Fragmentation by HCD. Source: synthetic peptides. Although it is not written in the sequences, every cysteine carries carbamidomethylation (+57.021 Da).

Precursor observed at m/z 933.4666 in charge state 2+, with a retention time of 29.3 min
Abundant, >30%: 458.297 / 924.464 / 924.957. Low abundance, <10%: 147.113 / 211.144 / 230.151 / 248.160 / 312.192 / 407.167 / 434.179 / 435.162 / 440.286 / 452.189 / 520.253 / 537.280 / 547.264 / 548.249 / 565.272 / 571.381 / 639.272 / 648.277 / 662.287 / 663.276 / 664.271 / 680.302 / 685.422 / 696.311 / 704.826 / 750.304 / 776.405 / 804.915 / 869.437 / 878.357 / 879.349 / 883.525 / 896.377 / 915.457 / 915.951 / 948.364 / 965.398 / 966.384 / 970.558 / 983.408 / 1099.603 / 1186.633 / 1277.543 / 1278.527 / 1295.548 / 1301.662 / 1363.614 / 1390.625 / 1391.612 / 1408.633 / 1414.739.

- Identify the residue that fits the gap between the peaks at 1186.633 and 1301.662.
  A residue mass of 115.027, that of aspartate (D), matches the observed gap of 115.029.

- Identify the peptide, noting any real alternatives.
  QEGHLDSESPTNIPLTK (99%)

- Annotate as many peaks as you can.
  m/z 147.11: y1
m/z 211.14: int(IP)
m/z 230.15: y2-H2O
m/z 248.16: y2
m/z 312.19: int(PLT)
m/z 434.18: b4-H2O
m/z 435.16: b4-NH3
m/z 440.29: y4-H2O
m/z 452.19: b4
m/z 458.30: y4
m/z 537.28: a5
m/z 547.26: b5-H2O
m/z 548.25: b5-NH3
m/z 565.27: b5
m/z 571.38: y5
m/z 639.27: b12-H2O^2
m/z 648.28: b12^2
m/z 662.29: b6-H2O
m/z 663.28: b6-NH3
m/z 680.30: b6
m/z 685.42: y6
m/z 696.31: b13-NH3^2
m/z 704.83: b13^2
m/z 750.30: b7-NH3
m/z 776.41: y14^2
m/z 804.92: y15^2
m/z 869.44: y16^2
m/z 878.36: b8-H2O
m/z 879.35: b8-NH3
m/z 883.53: y8
m/z 896.38: b8
m/z 924.46: precursor-H2O^2
m/z 924.96: precursor-NH3^2
m/z 965.40: b9-H2O
m/z 966.38: b9-NH3
m/z 970.56: y9
m/z 983.41: b9
m/z 1099.60: y10
m/z 1186.63: y11
m/z 1277.54: b12-H2O
m/z 1278.53: b12-NH3
m/z 1295.55: b12
m/z 1301.66: y12
m/z 1390.63: b13-H2O
m/z 1391.61: b13-NH3
m/z 1408.63: b13
m/z 1414.74: y13

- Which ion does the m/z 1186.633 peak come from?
  The signal at m/z 1186.633 corresponds to y11, namely the last 11 residues (SESPTNIPLTK), charge 1+.

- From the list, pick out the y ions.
  y1, y2, y4, y5, y6, y8, y9, y10, y11, y12, y13, y14, y15 and y16.

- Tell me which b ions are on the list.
  b4, b5, b6, b8, b9, b12 and b13.